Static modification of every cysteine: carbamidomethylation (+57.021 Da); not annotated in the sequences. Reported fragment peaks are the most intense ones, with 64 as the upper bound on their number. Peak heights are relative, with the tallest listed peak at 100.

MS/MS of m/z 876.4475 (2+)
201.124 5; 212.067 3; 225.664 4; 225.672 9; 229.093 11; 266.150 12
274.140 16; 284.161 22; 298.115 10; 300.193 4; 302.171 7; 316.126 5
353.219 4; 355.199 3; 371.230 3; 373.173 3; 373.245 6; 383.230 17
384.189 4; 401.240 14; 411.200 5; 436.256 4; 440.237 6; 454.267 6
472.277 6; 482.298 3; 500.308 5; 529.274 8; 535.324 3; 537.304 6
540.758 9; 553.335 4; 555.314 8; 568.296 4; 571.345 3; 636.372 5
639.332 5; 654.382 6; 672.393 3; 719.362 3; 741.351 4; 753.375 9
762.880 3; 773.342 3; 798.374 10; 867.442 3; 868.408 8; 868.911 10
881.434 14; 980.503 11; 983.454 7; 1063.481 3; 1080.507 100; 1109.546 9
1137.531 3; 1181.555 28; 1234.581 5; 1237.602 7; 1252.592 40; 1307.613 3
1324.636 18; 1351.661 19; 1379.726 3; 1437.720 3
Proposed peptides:
* VTTVVATPGQGPDRPQE [99%]
Mods: none
Theoretical neutral mass: 1750.8850 Da
Precursor error: -2.6 ppm
Matched intensity: 59%
From protein: Glycogen synthase kinase-3 beta (GSK3B, P49841)
Residues: 37-53
Species: Homo sapiens
Precursor neutral mass: 1750.880 Da
Termini: one end was not made by the enzyme
Peak identities: b2 201.124, b3-H2O 284.161, int. TVV 300.193, b3 302.171, int. TVVA 371.230, y3 373.173, a4 373.245, b4-H2O 383.230, int. TPGQ 384.189, b4 401.240, b5-H2O 482.298, b5 500.308, y4 529.274, y10++ 540.758, b6-H2O 553.335, b6 571.345, b7-H2O 654.382, b7 672.393, y6 741.351, y7 798.374, prec-H2O++ 867.442, y9 983.454, y10-NH3 1063.481, y10 1080.507, y11 1181.555, y12-H2O 1234.581, y12 1252.592, y13 1351.661, b14 1379.726

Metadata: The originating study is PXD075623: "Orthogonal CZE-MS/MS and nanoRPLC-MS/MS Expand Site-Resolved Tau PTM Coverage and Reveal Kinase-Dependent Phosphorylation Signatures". Species of origin: Homo sapiens. Sample details: material: recombinant tau protein; treatment: GSK3β in vitro phosphorylation; tau isoform: 0N3R. Protease: trypsin. Measured on Orbitrap Exploris 480 (HCD).